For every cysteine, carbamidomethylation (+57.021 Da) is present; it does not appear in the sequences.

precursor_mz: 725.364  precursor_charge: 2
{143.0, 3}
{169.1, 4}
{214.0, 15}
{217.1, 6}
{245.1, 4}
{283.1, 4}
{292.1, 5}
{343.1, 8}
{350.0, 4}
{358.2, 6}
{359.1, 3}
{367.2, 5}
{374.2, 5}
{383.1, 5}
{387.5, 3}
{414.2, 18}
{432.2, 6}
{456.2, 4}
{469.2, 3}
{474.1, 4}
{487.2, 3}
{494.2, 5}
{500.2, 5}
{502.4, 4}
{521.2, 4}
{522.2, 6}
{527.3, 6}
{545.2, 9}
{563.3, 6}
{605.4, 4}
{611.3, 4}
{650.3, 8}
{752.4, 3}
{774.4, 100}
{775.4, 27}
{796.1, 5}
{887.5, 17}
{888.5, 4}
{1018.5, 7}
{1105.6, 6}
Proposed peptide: AAAMSMIPTTTGAAR
Confidence in the match: 99%
Other contenders: none
PTMs: none; Elemental formula: C59H104N18O20S2; Theoretical neutral mass: 1448.7116 Da; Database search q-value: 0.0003; Measured neutral mass: 1448.713 Da
Assignments:
{143.0, 3} (b2)
{169.1, 4} (?)
{214.0, 15} (b3)
{217.1, 6} (?)
{245.1, 4} (?)
{283.1, 4} (?)
{292.1, 5} (?)
{343.1, 8} (?)
{350.0, 4} (?)
{358.2, 6} (?)
{359.1, 3} (?)
{367.2, 5} (?)
{374.2, 5} (y4)
{383.1, 5} (?)
{387.5, 3} (?)
{414.2, 18} (b5-H2O)
{432.2, 6} (b5)
{456.2, 4} (?)
{469.2, 3} (?)
{474.1, 4} (?)
{487.2, 3} (?)
{494.2, 5} (?)
{500.2, 5} (?)
{502.4, 4} (?)
{521.2, 4} (?)
{522.2, 6} (?)
{527.3, 6} (?)
{545.2, 9} (b6-H2O)
{563.3, 6} (b6)
{605.4, 4} (?)
{611.3, 4} (?)
{650.3, 8} (?)
{752.4, 3} (?)
{774.4, 100} (y8)
{775.4, 27} (y8+i)
{796.1, 5} (?)
{887.5, 17} (y9)
{888.5, 4} (y9+i)
{1018.5, 7} (y10)
{1105.6, 6} (y11)

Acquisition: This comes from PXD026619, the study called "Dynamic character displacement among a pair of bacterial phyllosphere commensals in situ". Organisms in this study: Rhizobium sp. Leaf68 and Sphingomonas sp. Leaf257. Protease: trypsin. MS2 spectra: HCD, acquired on Orbitrap Fusion. MS2 resolution: low (0.5 m/z tolerance).